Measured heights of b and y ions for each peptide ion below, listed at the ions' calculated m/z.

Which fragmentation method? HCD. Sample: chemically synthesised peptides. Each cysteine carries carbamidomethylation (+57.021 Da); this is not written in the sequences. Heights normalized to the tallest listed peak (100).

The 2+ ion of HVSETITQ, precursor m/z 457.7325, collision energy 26
147.08	100	y1
237.13	26	b2
248.12	90	y2
453.21	9	b4
554.26	28	b5
667.34	54	b6
768.39	25	b7

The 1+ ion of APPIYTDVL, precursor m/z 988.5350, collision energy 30
169.10	67	b2
266.15	100	b3
379.23	67	b4
542.30	72	b5
643.34	25	b6
758.37	38	b7
820.45	15	y7
857.44	63	b8
917.50	76	y8

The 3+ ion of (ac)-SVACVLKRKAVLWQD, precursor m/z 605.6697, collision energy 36
134.04	73	y1
229.12	67	b2
262.10	49	y2
300.16	85	b3
448.18	15	y3
460.19	20	b4
542.82	12	b9^2
559.25	9	b5
578.34	12	b10^2
627.87	80	b11^2
628.88	19	y10^2
678.41	8	y11^2
684.41	100	b12^2
758.43	16	y12^2
777.45	90	b13^2
793.95	40	y13^2
841.48	8	b14^2
843.48	8	y14^2
1084.63	6	b9
1254.74	19	b11
1256.75	8	y10

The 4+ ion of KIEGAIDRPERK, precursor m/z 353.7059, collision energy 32
147.11	7	y1
242.19	6	b2
303.21	5	y2
343.21	50	y5^2
371.23	5	b3
400.72	100	y6^2
428.25	18	b4
457.26	76	y7^2
492.78	11	y8^2
499.29	9	b5
521.29	11	y9^2
529.31	30	y4

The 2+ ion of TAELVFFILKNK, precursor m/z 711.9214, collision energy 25
147.11	6	y1
173.09	23	b2
261.16	26	y2
302.13	47	b3
389.25	21	y3
415.22	48	b4
502.33	17	y4
514.29	29	b5
561.36	17	y9^2
615.42	13	y5
625.88	49	y10^2
661.36	15	b6
762.49	31	y6
808.42	8	b7
909.56	100	y7
921.51	12	b8
1008.62	54	y8
1034.59	9	b9
1121.71	22	y9
1162.69	2	b10
1250.75	15	y10
1276.73	2	b11

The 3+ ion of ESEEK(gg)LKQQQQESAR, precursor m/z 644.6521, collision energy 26
217.08	15	b2
246.16	6	y2
333.19	16	y3
346.12	9	b3
423.71	10	y7^2
462.23	42	y4
487.74	29	y8^2
551.78	96	y9^2
590.29	75	y5
607.80	12	b9^2
608.33	100	y10^2
671.83	21	b10^2
717.30	12	b5
718.35	47	y6
729.39	88	y11^2
793.92	56	y12^2
830.39	23	b6
846.41	28	y7
858.44	69	y13^2
901.95	15	y14^2
958.48	9	b7
974.47	20	y8

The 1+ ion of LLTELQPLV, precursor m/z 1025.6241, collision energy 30
227.18	50	b2
231.17	28	y2
328.22	94	y3
456.28	19	y4
457.27	100	b4
569.37	13	y5
570.35	47	b5
698.41	22	y6

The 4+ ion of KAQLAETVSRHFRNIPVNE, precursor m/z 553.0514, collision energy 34
110.07	17	imm. H
148.06	100	y1
200.14	14	b2
256.66	2	b5^2
262.10	29	y2
328.20	14	b3
441.28	23	b4
458.22	4	y4
508.95	4	b13^3
512.32	13	b5
542.81	5	b10^2
546.97	37	b14^3
584.66	89	b15^3
611.34	12	b11^2
617.01	41	b16^3
641.36	24	b6
650.03	46	b17^3
684.87	5	b12^2
685.35	4	y6
688.05	31	b18^3
742.41	7	b7
762.92	8	b13^2
784.92	6	y13^2
841.45	7	y7
849.44	4	y14^2
876.49	7	b15^2

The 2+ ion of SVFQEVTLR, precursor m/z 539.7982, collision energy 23
175.12	3	y1
187.11	28	b2
288.20	3	y2
334.18	8	b3
373.21	4	y6^2
389.25	11	y3
446.75	100	y7^2
462.23	4	b4
488.32	15	y4
496.28	2	y8^2
591.28	5	b5
617.36	32	y5
690.35	3	b6
745.42	30	y6
892.49	58	y7